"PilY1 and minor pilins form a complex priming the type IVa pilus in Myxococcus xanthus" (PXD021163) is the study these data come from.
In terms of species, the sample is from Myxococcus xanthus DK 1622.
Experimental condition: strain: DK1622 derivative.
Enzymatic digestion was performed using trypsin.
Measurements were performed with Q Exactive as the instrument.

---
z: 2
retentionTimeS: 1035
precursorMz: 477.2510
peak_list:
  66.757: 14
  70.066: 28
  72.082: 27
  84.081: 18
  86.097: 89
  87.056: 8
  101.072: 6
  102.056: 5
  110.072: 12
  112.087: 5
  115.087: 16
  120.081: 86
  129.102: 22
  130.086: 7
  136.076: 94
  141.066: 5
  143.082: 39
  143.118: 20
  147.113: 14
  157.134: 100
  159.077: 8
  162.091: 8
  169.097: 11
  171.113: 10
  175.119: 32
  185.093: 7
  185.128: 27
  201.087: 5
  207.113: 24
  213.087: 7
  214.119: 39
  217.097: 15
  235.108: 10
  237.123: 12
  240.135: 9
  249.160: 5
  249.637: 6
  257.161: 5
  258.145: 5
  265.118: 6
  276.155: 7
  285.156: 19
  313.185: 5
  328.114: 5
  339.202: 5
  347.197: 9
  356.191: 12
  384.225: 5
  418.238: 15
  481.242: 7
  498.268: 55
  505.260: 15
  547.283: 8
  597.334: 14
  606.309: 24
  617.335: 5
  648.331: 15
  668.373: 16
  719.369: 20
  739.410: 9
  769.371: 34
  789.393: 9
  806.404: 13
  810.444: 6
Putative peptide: ALYTSAAEK
Confidence: 0.99
Molecular formula: C42H68N10O15; Calculated monoisotopic mass: 952.4866 Da; Precursor error: +0.9 ppm; Bond coverage: 5 of 8; Species: Myxococcus xanthus; Observed mass: 952.487 Da; Residues whose order the peaks leave open: A1-L2, S5-A7
Peaks accounted for: 84.08 -> immonium K-NH3; 86.10 -> immonium L/I; 102.06 -> immonium E; 129.10 -> y1-H2O; 130.09 -> y1-NH3; 136.08 -> immonium Y; 147.11 -> y1; 157.13 -> a2; 185.13 -> b2; 258.15 -> y2-H2O; 276.16 -> y2; 505.26 -> y5; 606.31 -> y6; 769.37 -> y7
Likely co-fragmented peptide: AAAAAVPPER (2+), giving 143.08 -> b2; 175.12 -> y1; 214.12 -> b3; 285.16 -> b4; 356.19 -> b5; 498.27 -> y4; 597.33 -> y5; 668.37 -> y6; 739.41 -> y7; 810.44 -> y8